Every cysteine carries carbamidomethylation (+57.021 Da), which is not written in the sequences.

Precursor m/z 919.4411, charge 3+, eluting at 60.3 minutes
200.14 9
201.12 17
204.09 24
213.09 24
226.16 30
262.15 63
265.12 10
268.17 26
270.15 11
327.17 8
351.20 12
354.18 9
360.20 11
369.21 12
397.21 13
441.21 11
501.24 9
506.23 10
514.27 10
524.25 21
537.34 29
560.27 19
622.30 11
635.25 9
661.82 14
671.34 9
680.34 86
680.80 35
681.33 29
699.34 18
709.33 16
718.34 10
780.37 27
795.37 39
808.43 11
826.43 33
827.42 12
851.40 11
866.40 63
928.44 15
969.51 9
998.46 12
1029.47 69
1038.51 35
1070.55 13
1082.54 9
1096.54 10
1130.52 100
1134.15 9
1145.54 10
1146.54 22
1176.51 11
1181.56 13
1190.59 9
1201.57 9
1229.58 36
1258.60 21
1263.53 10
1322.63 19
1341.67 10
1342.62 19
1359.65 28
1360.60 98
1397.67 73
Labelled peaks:
y2+: 262.15
y4+: 524.25
y6+: 680.34
y7+: 795.37
y8+: 866.40
y9+: 1029.47
y10+: 1130.52
y11+: 1229.58
y13+: 1397.67
y13++: 699.34
b8+: 826.43
b10+: 1038.51
b11+: 1201.57
b12+: 1258.60
b13+: 1359.65
y4-H2O+: 506.23
y16-NH3++: 851.40
b8-H2O+: 808.43
b13-NH3+: 1342.62
b23-H2O++: 1181.56
int. VT: 201.12
int. PD: 213.09
int. PK: 226.16
int. TY: 265.12
int. PAV: 268.17
int. TPA: 270.15
int. GTPA: 327.17
int. TPAV: 369.21
int. PKPIT: 537.34
Leading candidate: DSSPKPITPDYGTPAVTYADGVFDSR
Probability correct: 99%
Not ruled out: none in contention
Molecular formula: C122H182N30O43 | Error: +1.4 ppm | Share of listed intensity explained: 62% | Cleavages seen: 13 of 25 | Order not fixed by the main ion series: D1-T8, P9-D10, P14-A15, G21-V22, F23-D24, S25-R26

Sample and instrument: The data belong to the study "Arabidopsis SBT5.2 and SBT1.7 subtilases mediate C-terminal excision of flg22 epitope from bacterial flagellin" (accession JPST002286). Conditions of this sample: organism: Arabidopsis thaliana; strain: Columbia; material: submerged culture medium; genotype: wild type; medium: B5 liquid medium with 1% sucrose; extract: Lys-C/trypsin digest. Protease for the digest: trypsin. Fragmentation: HCD; instrument: Q Exactive.